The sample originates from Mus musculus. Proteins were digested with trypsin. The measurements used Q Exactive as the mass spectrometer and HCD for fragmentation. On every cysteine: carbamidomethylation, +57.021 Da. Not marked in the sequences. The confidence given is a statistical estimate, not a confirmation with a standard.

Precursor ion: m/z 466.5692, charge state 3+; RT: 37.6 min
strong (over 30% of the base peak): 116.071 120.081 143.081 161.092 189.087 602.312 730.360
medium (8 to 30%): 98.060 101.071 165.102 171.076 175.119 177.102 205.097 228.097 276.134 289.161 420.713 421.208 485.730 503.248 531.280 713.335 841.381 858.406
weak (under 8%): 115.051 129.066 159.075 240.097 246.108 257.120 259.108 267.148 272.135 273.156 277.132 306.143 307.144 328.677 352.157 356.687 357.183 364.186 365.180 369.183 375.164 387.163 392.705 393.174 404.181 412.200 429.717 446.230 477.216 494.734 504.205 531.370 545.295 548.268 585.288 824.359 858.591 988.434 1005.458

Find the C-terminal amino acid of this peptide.
The residue is arginine (R).

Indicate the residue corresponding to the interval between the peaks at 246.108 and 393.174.
The two peaks differ by 147.066; this matches phenylalanine (F), residue mass 147.068.

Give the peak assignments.
175.119: y_1 +R
289.161: y_2 +N
189.087: b_2 +ST
246.108: b_3 +G
393.174: b_4 +F
272.135: y_2-NH3
171.076: b_2-H2O
228.097: b_3-H2O
375.164: b_4-H2O
161.092: a_2
365.180: a_4
306.143: internal TGF
101.071: imm Q
120.081: imm F

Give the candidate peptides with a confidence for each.
STGFFQQAK(gg)NR (prob. 95%)

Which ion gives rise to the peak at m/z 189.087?
For m/z 189.087, the assignment is b_2: the first 2 residues (ST), charge 1+.

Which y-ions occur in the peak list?
y1 and y2.

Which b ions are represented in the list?
b2, b3 and b4.